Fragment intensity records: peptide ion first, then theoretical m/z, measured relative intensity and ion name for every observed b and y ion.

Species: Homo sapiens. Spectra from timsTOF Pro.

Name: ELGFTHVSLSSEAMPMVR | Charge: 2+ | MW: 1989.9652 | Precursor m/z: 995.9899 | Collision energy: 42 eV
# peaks
(502.281,694) [y4+]
(548.271,153) [b5+]
(685.330,514) [b6+]
(784.399,1000) [b7+]
(920.433,139) [y8+]
(984.515,528) [b9+]
(1071.547,347) [b10+]

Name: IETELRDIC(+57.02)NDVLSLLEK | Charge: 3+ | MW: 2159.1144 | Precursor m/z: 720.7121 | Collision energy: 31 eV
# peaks
(243.134,257) [b2+]
(276.155,173) [y2+]
(344.182,205) [b3+]
(351.723,84) [y6++]
(371.708,178) [b6++]
(389.239,141) [y3+]
(401.258,96) [y7++]
(429.222,170) [b7++]
(473.224,193) [b4+]
(485.764,138) [b8++]
(502.324,205) [y4+]
(515.793,153) [y9++]
(565.779,123) [b9++]
(586.308,148) [b5+]
(589.356,346) [y5+]
(595.808,294) [y10++]
(622.801,235) [b10++]
(680.314,400) [b11++]
(702.440,1000) [y6+]
(709.863,59) [y12++]
(729.848,242) [b12++]
(786.390,161) [b13++]
(787.914,358) [y13++]
(801.508,405) [y7+]
(844.456,274) [y14++]
(857.436,185) [b7+]
(886.448,25) [b15++]
(908.977,183) [y15++]
(916.535,165) [y8+]
(942.990,64) [b16++]
(959.501,568) [y16++]
(970.520,27) [b8+]
(1007.512,59) [b17++]
(1024.022,323) [y17++]
(1030.578,128) [y9+]
(1130.551,198) [b9+]
(1190.609,96) [y10+]
(1359.621,54) [b11+]

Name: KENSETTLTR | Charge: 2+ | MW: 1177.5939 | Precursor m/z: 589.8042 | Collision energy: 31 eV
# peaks
(258.145,644) [b2+]
(276.167,527) [y2+]
(389.251,240) [y3+]
(490.298,78) [y4+]
(588.262,403) [b5+]
(591.346,1000) [y5+]
(689.310,357) [b6+]
(720.389,542) [y6+]
(807.421,380) [y7+]
(903.442,457) [b8+]
(921.464,527) [y8+]
(1004.490,78) [b9+]
(1050.506,457) [y9+]

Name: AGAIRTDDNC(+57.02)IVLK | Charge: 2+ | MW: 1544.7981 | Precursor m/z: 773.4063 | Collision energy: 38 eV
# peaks
(200.103,1000) [b3+]
(260.197,608) [y2+]
(313.187,508) [b4+]
(359.265,467) [y3+]
(632.380,100) [y5+]
(914.433,600) [b9+]
(1187.547,183) [b11+]
(1286.616,200) [b12+]

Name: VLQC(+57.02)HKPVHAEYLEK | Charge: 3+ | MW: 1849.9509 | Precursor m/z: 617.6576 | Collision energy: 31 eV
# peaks
(213.160,370) [b2+]
(276.155,790) [y2+]
(341.218,100) [b3+]
(389.239,440) [y3+]
(445.224,500) [y7++]
(501.249,100) [b4+]
(543.285,700) [y9++]
(550.295,550) [b9++]
(552.303,470) [y4+]
(585.814,280) [b10++]
(607.332,260) [y10++]
(638.308,450) [b5+]
(650.335,100) [b11++]
(675.862,640) [y11++]
(681.345,470) [y5+]
(731.867,900) [b12++]
(752.383,700) [y6+]
(755.877,600) [y12++]
(766.403,260) [b6+]
(819.906,580) [y13++]
(852.930,1000) [b14++]
(863.456,390) [b7+]
(876.448,470) [y14++]
(889.441,780) [y7+]
(962.524,400) [b8+]
(988.510,240) [y8+]
(1085.563,340) [y9+]
(1099.583,220) [b9+]
(1213.658,220) [y10+]

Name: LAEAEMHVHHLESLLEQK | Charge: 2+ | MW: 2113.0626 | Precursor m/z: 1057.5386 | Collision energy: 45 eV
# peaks
(314.171,339) [b3+]
(385.208,387) [b4+]
(404.214,709) [y3+]
(517.298,952) [y4+]
(630.382,597) [y5+]
(645.291,177) [b6+]
(717.414,210) [y6+]
(782.350,355) [b7+]
(846.457,629) [y7+]
(881.419,1000) [b8+]
(959.541,177) [y8+]
(1018.477,226) [b9+]
(1096.600,371) [y9+]
(1233.659,339) [y10+]

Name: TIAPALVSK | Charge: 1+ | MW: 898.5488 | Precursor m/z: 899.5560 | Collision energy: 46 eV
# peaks
(215.139,237) [b2+]
(234.145,249) [y2+]
(286.176,156) [b3+]
(333.213,81) [y3+]
(383.229,111) [b4+]
(446.297,219) [y4+]
(454.266,333) [b5+]
(517.334,30) [y5+]
(567.350,525) [b6+]
(614.387,1000) [y6+]
(666.419,228) [b7+]
(685.424,195) [y7+]
(753.451,33) [b8+]
(798.508,123) [y8+]

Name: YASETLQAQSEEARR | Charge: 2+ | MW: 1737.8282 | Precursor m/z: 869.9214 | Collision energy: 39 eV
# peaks
(402.257,952) [y3+]
(552.230,1000) [b5+]
(665.314,871) [b6+]
(747.374,177) [y6+]
(793.373,161) [b7+]
(992.468,371) [b9+]

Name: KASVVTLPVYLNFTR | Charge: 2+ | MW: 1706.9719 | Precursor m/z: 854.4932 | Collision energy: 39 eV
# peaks
(287.171,151) [b3+]
(386.240,374) [b4+]
(485.308,1000) [b5+]
(586.356,367) [b6+]
(650.362,345) [y5+]
(699.440,619) [b7+]
(813.425,79) [y6+]
(1009.547,331) [y8+]
(1058.625,173) [b10+]
(1122.631,266) [y9+]
(1171.708,166) [b11+]
(1223.678,187) [y10+]
(1322.747,223) [y11+]
(1508.847,237) [y13+]
(1533.868,194) [b14+]

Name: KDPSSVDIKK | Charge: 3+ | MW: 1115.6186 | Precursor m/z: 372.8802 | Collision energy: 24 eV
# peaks
(244.129,362) [b2+]
(275.208,1000) [y2+]
(365.174,388) [b7++]
(388.292,621) [y3+]
(428.214,302) [b4+]
(485.764,535) [b9++]
(503.319,707) [y4+]
(515.246,819) [b5+]
(602.387,241) [y5+]
(614.314,457) [b6+]
(689.419,491) [y6+]
(776.451,595) [y7+]

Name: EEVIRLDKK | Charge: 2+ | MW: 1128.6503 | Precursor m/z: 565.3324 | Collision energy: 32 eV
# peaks
(259.092,626) [b2+]
(275.208,700) [y2+]
(390.235,347) [y3+]
(471.245,427) [b4+]
(503.319,247) [y4+]
(627.346,593) [b5+]
(740.430,340) [b6+]
(855.457,1000) [b7+]
(983.552,153) [b8+]

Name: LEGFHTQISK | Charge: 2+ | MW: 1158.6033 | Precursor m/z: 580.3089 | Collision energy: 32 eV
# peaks
(234.145,407) [y2+]
(243.134,740) [b2+]
(300.155,548) [b3+]
(347.229,339) [y3+]
(447.224,153) [b4+]
(475.287,141) [y4+]
(576.335,1000) [y5+]
(584.283,418) [b5+]
(685.330,316) [b6+]
(713.394,780) [y6+]
(813.389,356) [b7+]
(860.462,226) [y7+]
(917.484,701) [y8+]
(926.473,277) [b8+]
(1013.505,56) [b9+]
(1046.526,424) [y9+]

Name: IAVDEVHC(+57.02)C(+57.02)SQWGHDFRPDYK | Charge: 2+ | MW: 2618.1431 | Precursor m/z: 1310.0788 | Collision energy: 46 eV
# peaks
(310.176,1000) [y2+]
(522.256,365) [y4+]
(528.266,968) [b5+]
(627.335,159) [b6+]
(764.394,190) [b7+]
(825.425,619) [y6+]
(1134.533,159) [y9+]
(1299.546,556) [b11+]

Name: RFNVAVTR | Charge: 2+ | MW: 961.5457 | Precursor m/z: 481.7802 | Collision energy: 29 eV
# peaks
(276.167,522) [y2+]
(304.177,265) [b2+]
(375.235,398) [y3+]
(418.220,1000) [b3+]
(446.272,602) [y4+]
(517.288,327) [b4+]
(545.341,416) [y5+]
(588.325,531) [b5+]
(659.383,788) [y6+]
(687.394,814) [b6+]
(788.441,637) [b7+]
(806.452,531) [y7+]